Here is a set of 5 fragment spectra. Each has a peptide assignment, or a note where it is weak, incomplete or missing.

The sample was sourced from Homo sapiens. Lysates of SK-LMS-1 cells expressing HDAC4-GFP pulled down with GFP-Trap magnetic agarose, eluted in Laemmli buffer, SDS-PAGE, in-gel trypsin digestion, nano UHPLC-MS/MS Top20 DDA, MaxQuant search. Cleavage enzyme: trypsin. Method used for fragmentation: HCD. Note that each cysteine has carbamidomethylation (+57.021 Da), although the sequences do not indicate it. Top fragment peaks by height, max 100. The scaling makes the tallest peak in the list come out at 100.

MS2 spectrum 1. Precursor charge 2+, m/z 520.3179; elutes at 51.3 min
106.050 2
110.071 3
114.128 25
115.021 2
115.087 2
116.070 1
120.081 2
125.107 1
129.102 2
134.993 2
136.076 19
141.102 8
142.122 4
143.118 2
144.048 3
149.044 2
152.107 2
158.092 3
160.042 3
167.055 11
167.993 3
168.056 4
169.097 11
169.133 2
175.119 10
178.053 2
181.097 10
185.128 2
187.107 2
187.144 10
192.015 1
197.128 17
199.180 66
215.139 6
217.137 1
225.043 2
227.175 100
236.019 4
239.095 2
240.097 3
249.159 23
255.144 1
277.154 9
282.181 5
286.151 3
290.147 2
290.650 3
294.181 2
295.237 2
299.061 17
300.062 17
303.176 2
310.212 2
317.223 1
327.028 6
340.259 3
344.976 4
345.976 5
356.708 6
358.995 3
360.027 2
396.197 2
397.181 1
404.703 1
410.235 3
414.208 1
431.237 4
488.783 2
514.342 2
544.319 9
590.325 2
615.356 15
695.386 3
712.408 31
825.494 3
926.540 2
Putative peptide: LTLPALQQR
How sure: 99%
Not ruled out: none in contention
Elemental formula: C46H82N14O13 | Backbone bonds with an ion: 8 of 8 | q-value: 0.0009 | Neutral mass: 1038.621 Da
What each peak is: y1-NH3 at 158.092, y1 at 175.119, a2 at 187.144, b2-H2O at 197.128, b2 at 215.139, internal LPA at 282.181, y2-NH3 at 286.151, y2 at 303.176, b3-H2O at 310.212, y6++ at 356.708, y3-NH3 at 414.208, y3 at 431.237, y4 at 544.319, y5 at 615.356, y6-NH3 at 695.386, y6 at 712.408, y7 at 825.494, y8 at 926.540

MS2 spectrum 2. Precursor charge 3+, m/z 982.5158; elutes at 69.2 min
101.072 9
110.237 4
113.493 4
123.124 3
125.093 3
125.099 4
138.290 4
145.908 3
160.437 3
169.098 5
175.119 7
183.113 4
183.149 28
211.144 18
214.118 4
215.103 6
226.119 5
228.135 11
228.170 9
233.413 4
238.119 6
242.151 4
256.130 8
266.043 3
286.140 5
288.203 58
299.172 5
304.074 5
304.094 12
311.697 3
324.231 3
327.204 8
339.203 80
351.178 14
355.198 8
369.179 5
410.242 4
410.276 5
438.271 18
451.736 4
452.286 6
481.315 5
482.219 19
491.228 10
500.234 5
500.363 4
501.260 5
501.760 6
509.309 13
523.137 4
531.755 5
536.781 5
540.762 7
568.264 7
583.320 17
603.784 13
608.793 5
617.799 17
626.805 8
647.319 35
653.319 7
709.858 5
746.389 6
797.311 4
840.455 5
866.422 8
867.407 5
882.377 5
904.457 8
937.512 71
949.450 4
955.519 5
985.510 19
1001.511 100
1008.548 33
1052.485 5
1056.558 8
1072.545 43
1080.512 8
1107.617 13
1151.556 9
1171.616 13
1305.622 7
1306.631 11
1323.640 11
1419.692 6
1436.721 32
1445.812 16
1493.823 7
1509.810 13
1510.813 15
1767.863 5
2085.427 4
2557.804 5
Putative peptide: VNHMPSTVDVATALPLQVAPSAVPM(ox)DLR
How sure: 99%
Not ruled out: none in contention
Elemental formula: C128H213N35O40S2 | Backbone bonds with an ion: 18 of 27 | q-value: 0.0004 | Neutral mass: 2944.526 Da
What each peak is: imm Q at 101.072, internal AP at 169.098, y1 at 175.119, internal LP-CO at 183.149, internal LP at 211.144, b2 at 214.118, internal VD at 215.103, internal QV at 228.135, internal APS-H2O at 238.119, internal LQ at 242.151, internal APS at 256.130, internal PST at 286.140, y2 at 288.203, internal QVA at 299.172, internal LPL at 324.231, internal PLQ at 339.203, b3 at 351.178, internal VAPS at 355.198, internal PLQV at 438.271, internal LPLQ at 452.286, b4 at 482.219, b9++ at 491.228, internal PSTVD at 500.234, y9++ at 501.260, internal PLQVA at 509.309, b10-H2O++ at 531.755, y10++ at 536.781, b10++ at 540.762, y5-CH4SO at 583.320, b12-H2O++ at 617.799, b12++ at 626.805, y5 at 647.319, b13-H2O++ at 653.319, b14-H2O++ at 709.858, y6 at 746.389, y8-CH4SO at 840.455, b8 at 866.422, y8 at 904.457, y9-CH4SO at 937.512, y9 at 1001.511, y10-CH4SO at 1008.548, y10 at 1072.545, b10 at 1080.512, y11-CH4SO at 1107.617, b11 at 1151.556, y11 at 1171.616, b13-H2O at 1305.622, b13-H2O 13C at 1306.631, b13 at 1323.640, b14-NH3 at 1419.692, b14 at 1436.721, y14-CH4SO at 1445.812, y14 at 1509.810, y14 13C at 1510.813

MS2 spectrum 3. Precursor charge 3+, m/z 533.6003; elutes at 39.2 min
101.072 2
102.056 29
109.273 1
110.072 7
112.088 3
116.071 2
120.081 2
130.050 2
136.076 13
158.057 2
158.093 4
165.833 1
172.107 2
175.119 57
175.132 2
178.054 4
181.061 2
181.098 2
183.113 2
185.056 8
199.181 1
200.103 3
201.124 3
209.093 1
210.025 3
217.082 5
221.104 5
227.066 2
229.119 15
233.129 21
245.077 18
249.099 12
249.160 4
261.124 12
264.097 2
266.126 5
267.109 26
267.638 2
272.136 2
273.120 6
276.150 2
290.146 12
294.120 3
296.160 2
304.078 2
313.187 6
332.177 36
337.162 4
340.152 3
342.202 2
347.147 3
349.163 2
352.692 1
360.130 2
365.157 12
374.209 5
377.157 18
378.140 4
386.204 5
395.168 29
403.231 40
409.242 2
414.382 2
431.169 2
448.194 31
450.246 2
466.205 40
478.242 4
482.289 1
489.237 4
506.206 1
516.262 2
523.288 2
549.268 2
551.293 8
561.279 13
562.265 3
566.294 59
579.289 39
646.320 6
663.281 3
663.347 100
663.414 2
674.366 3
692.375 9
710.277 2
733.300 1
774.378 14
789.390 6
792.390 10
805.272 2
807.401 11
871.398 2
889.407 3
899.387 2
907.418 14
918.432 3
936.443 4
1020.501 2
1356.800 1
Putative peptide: EHQALLDEPYLDR
How sure: 99%
Not ruled out: none in contention
Elemental formula: C70H107N19O24 | Backbone bonds with an ion: 11 of 12 | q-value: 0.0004 | Neutral mass: 1597.779 Da
What each peak is: imm Q at 101.072, a1 at 102.056, imm H at 110.072, imm R-NH3 at 112.088, imm Y at 136.076, y1-NH3 at 158.093, internal QA-CO at 172.107, y1 at 175.119, internal QA at 200.103, internal LD-CO at 201.124, internal DE-CO at 217.082, internal DE-H2O at 227.066, internal LD at 229.119, internal PY-CO at 233.129, internal DE at 245.077, b2-H2O at 249.099, internal PY at 261.124, internal HQ at 266.126, b2 at 267.109, y2-H2O at 272.136, y2-NH3 at 273.120, y2 at 290.146, internal QAL at 313.187, y5++ at 332.177, internal HQA at 337.162, internal LLD at 342.202, internal PYL at 374.209, b3-H2O at 377.157, b3-NH3 at 378.140, y3-NH3 at 386.204, b3 at 395.168, y3 at 403.231, b4-H2O at 448.194, internal HQAL at 450.246, b4 at 466.205, internal PYLD at 489.237, y4-NH3 at 549.268, a5 at 551.293, b5-H2O at 561.279, b5-NH3 at 562.265, y4 at 566.294, b5 at 579.289, y5-NH3 at 646.320, y5 at 663.347, b6-H2O at 674.366, b6 at 692.375, y6-H2O at 774.378, b7-H2O at 789.390, y6 at 792.390, b7 at 807.401, y7-H2O at 889.407, y7 at 907.418, b8-H2O at 918.432, b8 at 936.443, y8 at 1020.501

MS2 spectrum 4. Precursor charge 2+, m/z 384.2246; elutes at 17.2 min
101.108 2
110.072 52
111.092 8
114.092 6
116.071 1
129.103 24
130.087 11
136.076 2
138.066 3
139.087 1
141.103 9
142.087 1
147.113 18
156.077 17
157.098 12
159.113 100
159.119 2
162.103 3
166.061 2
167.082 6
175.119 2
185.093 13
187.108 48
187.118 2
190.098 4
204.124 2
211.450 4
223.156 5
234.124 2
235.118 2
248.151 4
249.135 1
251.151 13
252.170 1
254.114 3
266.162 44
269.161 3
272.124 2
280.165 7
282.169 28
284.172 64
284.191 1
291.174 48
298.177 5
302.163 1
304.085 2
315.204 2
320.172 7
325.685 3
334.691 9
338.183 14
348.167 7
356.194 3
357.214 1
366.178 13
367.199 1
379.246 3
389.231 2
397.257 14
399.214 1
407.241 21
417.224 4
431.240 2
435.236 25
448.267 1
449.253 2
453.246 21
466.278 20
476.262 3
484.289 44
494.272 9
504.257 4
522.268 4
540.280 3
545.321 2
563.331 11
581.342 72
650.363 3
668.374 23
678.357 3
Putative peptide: VSPSIHK
How sure: 99%
Not ruled out: none in contention
Elemental formula: C34H58N10O10 | Backbone bonds with an ion: 6 of 6 | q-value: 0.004 | Neutral mass: 766.435 Da
What each peak is: imm K at 101.108, imm H at 110.072, y1-H2O at 129.103, y1-NH3 at 130.087, y1 at 147.113, internal SP-CO at 157.098, a2 at 159.113, internal SP-H2O at 167.082, internal SP at 185.093, b2 at 187.108, internal IH-CO at 223.156, internal IH at 251.151, internal SPS-H2O at 254.114, y2-H2O at 266.162, internal SPS at 272.124, internal PSI-H2O at 280.165, y5-H2O++ at 282.169, y2 at 284.172, y5++ at 291.174, internal PSI at 298.177, internal SIH-H2O at 320.172, y6-H2O++ at 325.685, y6++ at 334.691, internal SIH at 338.183, y3-H2O at 379.246, y3 at 397.257, internal PSIH at 435.236, y4-H2O at 466.278, y4 at 484.289, y5-H2O at 563.331, y5 at 581.342, y6-H2O at 650.363, y6 at 668.374

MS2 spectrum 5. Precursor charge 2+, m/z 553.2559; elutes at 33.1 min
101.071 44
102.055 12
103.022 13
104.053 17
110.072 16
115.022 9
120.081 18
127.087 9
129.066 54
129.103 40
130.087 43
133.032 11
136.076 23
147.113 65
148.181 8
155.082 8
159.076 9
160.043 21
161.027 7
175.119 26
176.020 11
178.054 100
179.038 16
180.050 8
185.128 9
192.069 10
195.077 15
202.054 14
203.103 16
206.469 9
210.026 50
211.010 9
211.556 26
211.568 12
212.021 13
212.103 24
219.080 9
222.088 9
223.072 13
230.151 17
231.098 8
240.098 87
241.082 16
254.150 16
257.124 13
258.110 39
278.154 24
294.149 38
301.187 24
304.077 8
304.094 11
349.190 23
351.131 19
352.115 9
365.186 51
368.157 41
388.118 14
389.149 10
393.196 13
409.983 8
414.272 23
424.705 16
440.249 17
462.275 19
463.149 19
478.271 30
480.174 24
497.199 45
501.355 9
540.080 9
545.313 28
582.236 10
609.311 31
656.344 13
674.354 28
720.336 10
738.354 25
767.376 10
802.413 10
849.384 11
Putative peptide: (pyro)-QQQEMLAM(ox)K
How sure: 80%
Not ruled out: (pyro)-QQQEM(ox)LAMK - 15%
These differ only in where the modification sits.
Neutral mass: 1104.497 Da
What each peak is, taking the likeliest candidate: imm Q at 101.071, imm E at 102.055, imm M at 104.053, y1-H2O at 129.103, y1-NH3 at 130.087, y1 at 147.113, a2 at 212.103, b2-H2O at 222.088, b2-NH3 at 223.072, y2-CH4SO at 230.151, b2 at 240.098, y2 at 294.149, y3-CH4SO at 301.187, b3-NH3 at 351.131, y3 at 365.186, b3 at 368.157, internal QEM at 389.149, y4-CH4SO at 414.272, y7-H2O++ at 424.705, y4 at 478.271, b4-NH3 at 480.174, b4 at 497.199, y5-CH4SO at 545.313, y5 at 609.311, y6-CH4SO at 674.354, y6-H2O at 720.336, y6 at 738.354, y7-CH4SO at 802.413, y7-NH3 at 849.384